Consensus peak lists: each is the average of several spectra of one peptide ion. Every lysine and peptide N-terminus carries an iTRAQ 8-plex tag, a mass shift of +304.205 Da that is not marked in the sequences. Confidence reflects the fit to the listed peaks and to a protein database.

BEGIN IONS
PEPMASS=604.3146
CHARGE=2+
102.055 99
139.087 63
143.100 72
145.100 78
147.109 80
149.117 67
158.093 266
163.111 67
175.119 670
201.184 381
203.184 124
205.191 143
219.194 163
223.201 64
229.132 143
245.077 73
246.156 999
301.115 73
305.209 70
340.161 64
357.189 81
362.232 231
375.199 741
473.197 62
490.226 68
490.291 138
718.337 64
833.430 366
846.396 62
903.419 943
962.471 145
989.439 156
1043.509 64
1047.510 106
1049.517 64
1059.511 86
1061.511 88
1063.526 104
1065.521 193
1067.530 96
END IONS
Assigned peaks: 175.119 (y1 +R), 246.156 (y2 +A), 375.199 (y3 +E), 490.226 (y4 +D), 718.337 (y6 +DL), 846.396 (y7 +Q), 362.232 (b1 +G), 490.291 (b2 +Q), 833.430 (b5 +DLD), 962.471 (b6 +E), 158.093 (y1-NH3), 229.132 (y2-NH3), 357.189 (y3-H2O), 473.197 (y4-NH3), 245.077 (internal DE), 102.055 (E immonium), 305.209 (cleaved tag)
Call: GQDLDEAR - near certain, 99%
Chemical formula: C42[13C]7H82N15[15N]O19; Theoretical neutral mass: 1206.6147 Da; Explained intensity: 56%; Bond coverage: 6 of 7; From protein: ATP synthase epsilon chain (atpC, P0A6E6); Location: 87-94; Order taken from the database: D3-L4

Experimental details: The sample derives from Escherichia coli. MS2 fragmentation method: HCD.